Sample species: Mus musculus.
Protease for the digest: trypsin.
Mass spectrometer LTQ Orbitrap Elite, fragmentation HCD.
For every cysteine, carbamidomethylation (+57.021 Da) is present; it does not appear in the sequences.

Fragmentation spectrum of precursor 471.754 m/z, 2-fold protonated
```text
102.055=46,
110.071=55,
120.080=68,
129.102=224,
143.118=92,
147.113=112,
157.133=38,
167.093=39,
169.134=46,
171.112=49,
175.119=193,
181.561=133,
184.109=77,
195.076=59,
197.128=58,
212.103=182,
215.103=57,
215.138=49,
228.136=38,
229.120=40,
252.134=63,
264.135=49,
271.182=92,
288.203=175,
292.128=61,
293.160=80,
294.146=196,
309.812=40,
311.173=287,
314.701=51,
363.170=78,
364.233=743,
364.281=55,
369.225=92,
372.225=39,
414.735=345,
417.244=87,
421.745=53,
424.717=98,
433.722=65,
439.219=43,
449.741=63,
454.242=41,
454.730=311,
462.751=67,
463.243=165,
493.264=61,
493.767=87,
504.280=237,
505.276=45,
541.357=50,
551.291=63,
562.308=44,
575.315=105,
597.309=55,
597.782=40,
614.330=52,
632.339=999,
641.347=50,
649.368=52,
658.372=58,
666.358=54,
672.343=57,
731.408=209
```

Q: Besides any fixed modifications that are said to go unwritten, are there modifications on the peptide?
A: No, there is none to report.

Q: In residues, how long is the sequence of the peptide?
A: 9 residues long.

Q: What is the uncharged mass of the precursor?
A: Neutral mass = 2 × (m/z − 1.00728) = 941.493 Da.

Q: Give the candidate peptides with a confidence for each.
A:
1. NPVGASELR	very strong, 99%

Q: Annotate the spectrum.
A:
* 102.055 = immonium E
* 169.134 = internal PV-CO
* 175.119 = y1
* 184.109 = a2
* 195.076 = b2-NH3
* 197.128 = internal PV
* 212.103 = b2
* 228.136 = internal VGA
* 271.182 = y2-NH3
* 288.203 = y2
* 293.160 = b3-H2O
* 294.146 = b3-NH3
* 311.173 = b3
* 414.735 = y8++
* 417.244 = y3
* 462.751 = precursor-H2O++
* 463.243 = precursor-NH3++
* 504.280 = y4
* 575.315 = y5
* 614.330 = y6-H2O
* 632.339 = y6
* 731.408 = y7

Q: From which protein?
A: AMP deaminase 1 (Ampd1, Q3V1D3), residues 378 to 386 (other genes whose proteins hold it: 1).

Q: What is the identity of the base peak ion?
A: It is y6 at m/z 632.339: the last 6 residues (GASELR), charge 1+.

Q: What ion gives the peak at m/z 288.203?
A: m/z 288.203 corresponds to y2, i.e. the last 2 residues (LR), charge 1+.

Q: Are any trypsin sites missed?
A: Zero.